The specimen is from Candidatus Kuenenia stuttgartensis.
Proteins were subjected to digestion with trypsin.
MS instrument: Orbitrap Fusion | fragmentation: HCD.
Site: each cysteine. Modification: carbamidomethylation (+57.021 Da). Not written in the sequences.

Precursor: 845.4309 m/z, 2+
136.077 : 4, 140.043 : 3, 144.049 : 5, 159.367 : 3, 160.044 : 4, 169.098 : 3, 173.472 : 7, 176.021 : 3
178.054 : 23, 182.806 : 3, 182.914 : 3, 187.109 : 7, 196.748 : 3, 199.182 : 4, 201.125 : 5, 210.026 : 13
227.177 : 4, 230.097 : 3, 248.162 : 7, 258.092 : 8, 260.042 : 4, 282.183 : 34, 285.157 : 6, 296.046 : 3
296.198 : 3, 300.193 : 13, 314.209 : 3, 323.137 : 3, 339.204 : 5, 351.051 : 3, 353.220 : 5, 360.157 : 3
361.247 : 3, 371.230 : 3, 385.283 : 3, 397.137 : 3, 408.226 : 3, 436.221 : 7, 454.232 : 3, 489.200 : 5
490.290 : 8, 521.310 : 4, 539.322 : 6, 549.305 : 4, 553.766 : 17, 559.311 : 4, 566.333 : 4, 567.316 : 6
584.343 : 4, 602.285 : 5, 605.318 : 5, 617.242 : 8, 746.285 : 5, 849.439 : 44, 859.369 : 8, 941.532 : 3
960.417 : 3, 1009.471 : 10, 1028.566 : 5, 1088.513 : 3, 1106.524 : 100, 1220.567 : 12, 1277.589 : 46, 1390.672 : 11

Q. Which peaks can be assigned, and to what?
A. 248.162 is y2, 361.247 is y3, 490.290 is y4, 605.318 is y5, 849.439 is y7, 1009.471 is y8, 1106.524 is y9, 553.766 is y9++, 1220.567 is y10, 1277.589 is y11, 1390.672 is y12, 187.109 is b2, 300.193 is b3, 584.343 is b6, 1088.513 is y9-H2O, 169.098 is b2-H2O, 282.183 is b3-H2O, 566.333 is b6-H2O, 567.316 is b6-NH3, 199.182 is internal-IL-CO, 201.125 is internal-SI, 227.177 is internal-IL, 230.097 is internal-PC-CO, 258.092 is internal-PC, 285.157 is internal-LGN, 296.198 is internal-SIL-H2O, 314.209 is internal-SIL, 360.157 is internal-PFD, 371.230 is internal-SILG, 489.200 is internal-PFDE, 602.285 is internal-PFDEI, 617.242 is internal-PCPFD, 746.285 is internal-PCPFDE

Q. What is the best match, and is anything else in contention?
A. VSILGNPCPFDEITK [99%]

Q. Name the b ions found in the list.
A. b2, b3 and b6.

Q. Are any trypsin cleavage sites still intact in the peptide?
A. There are none.

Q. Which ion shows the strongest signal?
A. The ion at m/z 1106.524 is y9, corresponding to the last 9 residues (PCPFDEITK), charge 1+.

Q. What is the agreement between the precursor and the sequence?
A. The error is +1.7 ppm relative to the theoretical m/z of 845.4295.